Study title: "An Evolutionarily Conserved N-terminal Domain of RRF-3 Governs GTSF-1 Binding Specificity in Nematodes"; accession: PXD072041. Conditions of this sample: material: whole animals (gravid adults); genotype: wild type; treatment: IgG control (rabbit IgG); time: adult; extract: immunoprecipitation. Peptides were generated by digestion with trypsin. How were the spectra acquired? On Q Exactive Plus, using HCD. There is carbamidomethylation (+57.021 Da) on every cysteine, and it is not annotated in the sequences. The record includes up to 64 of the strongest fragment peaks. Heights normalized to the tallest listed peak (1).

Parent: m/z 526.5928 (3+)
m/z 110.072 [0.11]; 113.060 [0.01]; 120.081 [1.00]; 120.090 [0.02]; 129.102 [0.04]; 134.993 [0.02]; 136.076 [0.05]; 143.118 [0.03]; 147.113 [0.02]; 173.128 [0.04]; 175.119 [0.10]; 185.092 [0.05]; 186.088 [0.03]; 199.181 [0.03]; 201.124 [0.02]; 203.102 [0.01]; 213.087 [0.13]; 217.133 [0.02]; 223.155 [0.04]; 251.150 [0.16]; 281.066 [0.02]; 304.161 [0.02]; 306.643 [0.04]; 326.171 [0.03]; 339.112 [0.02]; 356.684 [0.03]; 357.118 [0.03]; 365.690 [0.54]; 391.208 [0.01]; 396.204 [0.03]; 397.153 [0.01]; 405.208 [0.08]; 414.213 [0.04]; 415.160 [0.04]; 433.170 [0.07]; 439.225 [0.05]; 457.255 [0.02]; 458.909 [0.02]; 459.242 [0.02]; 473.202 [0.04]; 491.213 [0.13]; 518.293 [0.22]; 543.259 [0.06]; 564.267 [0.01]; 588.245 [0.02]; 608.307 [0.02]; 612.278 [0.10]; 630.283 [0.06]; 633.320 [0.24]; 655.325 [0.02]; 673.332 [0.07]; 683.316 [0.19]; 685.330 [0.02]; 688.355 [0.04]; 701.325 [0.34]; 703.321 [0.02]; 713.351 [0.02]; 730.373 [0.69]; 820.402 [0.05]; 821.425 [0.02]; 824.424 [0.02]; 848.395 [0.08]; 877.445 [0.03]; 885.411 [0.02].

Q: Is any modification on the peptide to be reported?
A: No, none.

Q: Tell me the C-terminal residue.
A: Arginine [R].

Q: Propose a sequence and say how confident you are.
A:
* HLYESAFPDLTER (firm, 99%)

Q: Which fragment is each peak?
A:
175.119,y1
304.161,y2
405.208,y3
518.293,y4
633.320,y5
730.373,y6
365.690,y6^2
877.445,y7
439.225,y7^2
251.150,b2
414.213,b3
543.259,b4
630.283,b5
701.325,b6
848.395,b7
713.351,y6-NH3
356.684,y6-H2O^2
396.204,b3-H2O
612.278,b5-H2O
306.643,b5-H2O^2
683.316,b6-H2O
223.155,a2
673.332,a6
820.402,a7
185.092,internal PD-CO
213.087,internal PD
326.171,internal PDL
110.072,imm. H
120.081,imm. F
136.076,imm. Y